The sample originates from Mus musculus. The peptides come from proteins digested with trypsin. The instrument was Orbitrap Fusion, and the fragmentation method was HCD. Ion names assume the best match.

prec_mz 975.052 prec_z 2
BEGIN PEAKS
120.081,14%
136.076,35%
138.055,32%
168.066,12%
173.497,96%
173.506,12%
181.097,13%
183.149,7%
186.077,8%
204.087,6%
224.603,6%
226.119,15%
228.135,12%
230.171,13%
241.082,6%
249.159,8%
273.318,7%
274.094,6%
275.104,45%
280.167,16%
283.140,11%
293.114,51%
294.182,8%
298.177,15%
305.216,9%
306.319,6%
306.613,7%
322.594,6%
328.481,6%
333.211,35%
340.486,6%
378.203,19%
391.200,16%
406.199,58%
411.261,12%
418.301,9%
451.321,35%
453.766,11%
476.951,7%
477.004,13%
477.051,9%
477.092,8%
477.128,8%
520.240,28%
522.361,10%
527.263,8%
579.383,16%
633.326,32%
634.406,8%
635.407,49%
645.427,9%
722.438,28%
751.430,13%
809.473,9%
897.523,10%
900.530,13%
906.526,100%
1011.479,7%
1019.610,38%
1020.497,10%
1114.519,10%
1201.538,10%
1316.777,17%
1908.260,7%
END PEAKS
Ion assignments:
y1 +K[+304.2071] 451.321
y3 +PS 635.407
y4 +S 722.438
y5 +S 809.473
y6 +P 906.526
y7 +L 1019.610
y10 +PTV 1316.777
b2 +[+42.0106]-SY 293.114
b3 +I 406.199
b4 +N 520.240
b5 +L 633.326
b2-H2O 275.104
a3 378.203
IN internal 228.135
PTV-H2O internal 280.167
PTV internal 298.177
YIN internal 391.200
LPTV internal 411.261
imm Y 136.076
cleaved tag 305.216
Peptide candidates:
1. [+42.0106]-SYINLPTVLPSSPSK[+304.2071] (99%)
Matched intensity: 53%
Protein match: Thymidine kinase, cytosolic (Tk1, P04184)
Position in protein: 2-16
Organism: Mus musculus